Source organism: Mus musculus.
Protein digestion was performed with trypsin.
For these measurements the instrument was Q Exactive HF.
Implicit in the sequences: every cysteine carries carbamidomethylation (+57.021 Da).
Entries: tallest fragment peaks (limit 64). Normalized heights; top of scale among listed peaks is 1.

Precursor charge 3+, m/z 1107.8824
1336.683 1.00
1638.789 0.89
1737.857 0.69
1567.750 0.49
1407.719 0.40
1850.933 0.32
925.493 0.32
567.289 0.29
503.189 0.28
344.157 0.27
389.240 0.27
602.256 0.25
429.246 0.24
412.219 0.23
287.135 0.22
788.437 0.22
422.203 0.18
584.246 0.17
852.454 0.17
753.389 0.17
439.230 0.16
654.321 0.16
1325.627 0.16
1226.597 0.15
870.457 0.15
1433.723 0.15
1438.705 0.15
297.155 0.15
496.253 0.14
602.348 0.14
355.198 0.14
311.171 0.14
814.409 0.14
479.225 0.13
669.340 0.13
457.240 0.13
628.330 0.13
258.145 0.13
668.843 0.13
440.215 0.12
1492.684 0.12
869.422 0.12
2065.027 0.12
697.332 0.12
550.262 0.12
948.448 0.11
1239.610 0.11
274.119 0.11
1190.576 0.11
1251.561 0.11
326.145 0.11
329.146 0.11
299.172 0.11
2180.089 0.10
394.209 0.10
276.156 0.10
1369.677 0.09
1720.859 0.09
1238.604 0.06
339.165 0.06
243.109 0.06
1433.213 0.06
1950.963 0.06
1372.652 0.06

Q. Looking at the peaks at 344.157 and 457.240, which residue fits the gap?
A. The difference is 113.083, which corresponds to leucine or isoleucine (L/I), residue mass 113.084.

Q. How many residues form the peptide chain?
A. 30 amino acid residues.

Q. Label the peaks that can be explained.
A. {"y2 +EK": 276.156, "y3 +L": 389.240, "y5 +NV": 602.348, "y6 +W": 788.437, "y7 +H": 925.493, "y10 +PWQ": 1336.683, "y10^2": 668.843, "y11 +A": 1407.719, "y12 +C": 1567.750, "y13 +A": 1638.789, "y14 +V": 1737.857, "y15 +I": 1850.933, "y17 +DV": 2065.027, "y20^2 +SWN": 1226.597, "y25^2": 1433.213, "b3 +TGQ": 287.135, "b4 +G": 344.157, "b5 +L": 457.240, "b14": 1372.652, "y2-18": 258.145, "b4-18": 326.145, "b5-18": 439.230, "b5-17": 440.215, "b6-18": 496.253, "b7-18": 567.289, "b8-18": 654.321, "b9-18": 753.389, "b10-18": 852.454, "a5": 429.246, "internal GQG": 243.109, "internal SW": 274.119, "internal QGL": 299.172, "internal NDV": 329.146, "internal SWND": 503.189, "y10^2 isotope": 669.340, "y25^2 isotope": 1433.723}

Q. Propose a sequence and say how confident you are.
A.
- TGQGLGASVVSWNDVIVACAPWQHWNVLEK (confidence 0.99)

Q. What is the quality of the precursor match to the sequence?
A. Using the theoretical m/z of 1107.8873, one obtains an error of -4.4 ppm.